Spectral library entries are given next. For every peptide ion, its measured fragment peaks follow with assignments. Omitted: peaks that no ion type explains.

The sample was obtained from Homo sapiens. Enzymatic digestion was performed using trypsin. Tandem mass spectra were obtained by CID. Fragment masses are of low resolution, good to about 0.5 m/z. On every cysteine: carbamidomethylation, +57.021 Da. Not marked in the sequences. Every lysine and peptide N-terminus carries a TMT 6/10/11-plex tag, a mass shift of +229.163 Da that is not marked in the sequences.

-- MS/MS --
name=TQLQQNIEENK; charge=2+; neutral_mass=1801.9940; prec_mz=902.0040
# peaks
[331.21, 12%] b1
[376.29, 8%] y1
[459.31, 13%] b2
[460.28, 5%] b2 isotope
[490.24, 21%] y2
[544.28, 11%] a3
[572.42, 15%] b3
[619.22, 29%] y3
[700.33, 25%] b4
[748.36, 20%] y4
[828.45, 17%] b5
[829.41, 10%] b5 isotope
[861.38, 8%] y5
[893.85, 100%] p-NH3++
[942.41, 11%] b6
[975.54, 13%] y6
[1055.38, 8%] b7
[1103.68, 16%] y7
[1184.60, 9%] b8
[1313.65, 9%] b9
[1344.70, 8%] y9
P(correct): 99%

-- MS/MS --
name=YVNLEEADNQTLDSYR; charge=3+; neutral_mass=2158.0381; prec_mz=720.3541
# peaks
[424.90, 31%] y3 or b5++
[522.15, 15%] y4-H2O
[540.11, 78%] y4
[541.27, 17%] y4 isotope
[582.31, 13%] b8++
[606.24, 15%] b3
[653.19, 27%] y5
[714.43, 13%] p-H2O+++
[754.20, 100%] y6
[755.33, 32%] y6 isotope
[801.35, 85%] b12-H2O++
[848.22, 19%] b5
[849.16, 13%] b5 isotope
[882.16, 14%] y7
[911.45, 19%] b14++
[977.36, 18%] b6
[996.28, 12%] y8
[1163.40, 11%] b8
P(correct): 99%